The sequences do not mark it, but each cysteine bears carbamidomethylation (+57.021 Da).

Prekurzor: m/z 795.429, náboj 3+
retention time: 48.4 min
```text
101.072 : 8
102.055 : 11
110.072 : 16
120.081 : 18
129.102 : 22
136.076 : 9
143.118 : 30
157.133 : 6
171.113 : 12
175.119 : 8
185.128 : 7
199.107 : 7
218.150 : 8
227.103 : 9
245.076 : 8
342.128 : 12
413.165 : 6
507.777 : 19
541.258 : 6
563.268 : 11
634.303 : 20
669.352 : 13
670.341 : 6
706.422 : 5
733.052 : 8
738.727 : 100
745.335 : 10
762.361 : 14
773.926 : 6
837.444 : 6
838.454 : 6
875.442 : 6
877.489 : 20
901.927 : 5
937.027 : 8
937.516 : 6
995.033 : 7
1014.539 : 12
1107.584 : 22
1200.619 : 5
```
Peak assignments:
ion	m/z
y20(3+)	738.727
a2	143.118
y20(2+)	1107.584
y8	877.489
y9(2+)	507.777
F immonium	120.081
H immonium	110.072
int. PED	342.128
b2	171.113
y9	1014.539
E immonium	102.055
Q immonium	101.072
y17(2+)	937.027
y1	175.119
b17(2+)	875.442
int. PEDA	413.165
int. PEDAK	541.258
y6	706.422
Best match: AVPEDAKQLASFLHGNASLLFR
Confidence: 0.90
Modified residues: none
Formula: C108H170N30O31
Protein's organism: Homo sapiens
Precursor neutral mass: 2383.265 Da

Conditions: The sample under study is from Homo sapiens. Adenoviral p130Cas WT/15F overexpression in HUVECs, anti-p130Cas or IgG immunoprecipitation, on-bead trypsin elution, C18 StageTip; nanoLC (40 min C18 gradient) Q Exactive positive DDA top12, MaxQuant label-free quantification. The sample: strain: HUVEC; material: endothelial cell lysate immunoprecipitate; genotype: p130Cas 15F mutant overexpression; treatment: VEGF; time: 60 min; extract: p130Cas IP; method: nanoLC-MS/MS Q Exactive, label-free DDA. The sample was digested using trypsin. Fragmentation = HCD.